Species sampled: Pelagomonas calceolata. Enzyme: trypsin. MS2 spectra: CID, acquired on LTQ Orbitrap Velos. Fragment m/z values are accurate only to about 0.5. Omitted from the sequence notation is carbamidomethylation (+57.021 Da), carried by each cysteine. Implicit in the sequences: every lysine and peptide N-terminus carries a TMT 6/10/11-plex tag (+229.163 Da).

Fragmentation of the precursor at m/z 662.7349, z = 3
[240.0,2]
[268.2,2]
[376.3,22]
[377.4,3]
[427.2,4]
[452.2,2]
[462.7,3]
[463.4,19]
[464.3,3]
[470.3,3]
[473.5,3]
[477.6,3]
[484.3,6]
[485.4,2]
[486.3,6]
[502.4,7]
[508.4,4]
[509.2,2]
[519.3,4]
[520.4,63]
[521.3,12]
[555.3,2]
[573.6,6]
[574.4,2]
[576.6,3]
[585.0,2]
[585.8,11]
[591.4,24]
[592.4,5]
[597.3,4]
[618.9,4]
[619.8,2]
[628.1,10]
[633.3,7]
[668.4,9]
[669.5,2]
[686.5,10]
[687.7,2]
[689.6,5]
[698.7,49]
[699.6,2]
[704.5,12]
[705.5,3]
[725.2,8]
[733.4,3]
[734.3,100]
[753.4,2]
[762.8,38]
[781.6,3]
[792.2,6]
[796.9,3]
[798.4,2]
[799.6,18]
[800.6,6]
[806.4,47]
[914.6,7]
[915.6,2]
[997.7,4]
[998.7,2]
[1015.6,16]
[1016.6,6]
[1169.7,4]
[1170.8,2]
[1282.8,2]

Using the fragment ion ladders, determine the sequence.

Charge 3+ and m/z 662.7349 put the neutral mass of the precursor at 1985.183 Da.

y ions, from the C-terminus, starting at water plus a proton (19.018):
y1 376.3: +357.3 = K(+229.16)
y2 463.4: +87.1 = S
y3 520.4: +57.0 = G
y4 591.4: +71.0 = A
y5 704.5: +113.1 = L/I
Mass difference, last y ion to MH+: 1281.7 = a gap, not read here

Reading from the N-terminal end, the b series starts at a proton (1.007):
b 686.5: +685.5 = a gap consistent with K(+229.16) + V, after taking off the terminal +229.16
b 799.6: +113.1 = L/I
b 914.6: +115.0 = D
b 1015.6: +101.0 = T
b 1169.7: +154.1 = a gap consistent with G + P
b 1282.8: +113.1 = L/I

That gives [685.5 Da]LDT[154.1 Da]LLAGSK; these steps do not settle the rest. L stands for leucine or isoleucine, which have the same mass.

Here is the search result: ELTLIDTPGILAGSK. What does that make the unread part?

685.5: (+229.16)-ELTL, 685.421 by calculation
154.1: PG, 154.074 by calculation
Peptide mass: 1985.181 Da (calculated).

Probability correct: 99%
Interpreted peaks: {"734.3": "b12^2", "520.4": "y3", "698.7": "b11^2", "806.4": "b14^2", "762.8": "b13^2", "591.4": "y4", "376.3": "y1", "463.4": "y2", "799.6": "b5", "1015.6": "b7", "704.5": "y5", "521.3": "y3 M+1", "686.5": "b4", "668.4": "b4-H2O", "914.6": "b6", "502.4": "y3-H2O", "486.3": "y8^2", "1016.6": "b7 M+1", "592.4": "y4 M+1", "689.6": "b11-H2O^2", "508.4": "b7^2", "997.7": "b7-H2O", "1169.7": "b9", "464.3": "y2 M+1", "705.5": "y5 M+1", "377.4": "y1 M+1", "781.6": "b5-H2O", "555.3": "b3-H2O", "915.6": "b6 M+1", "687.7": "b4 M+1", "1282.8": "b10", "669.5": "b4-H2O M+1", "998.7": "b7-H2O M+1", "1170.8": "b9 M+1"}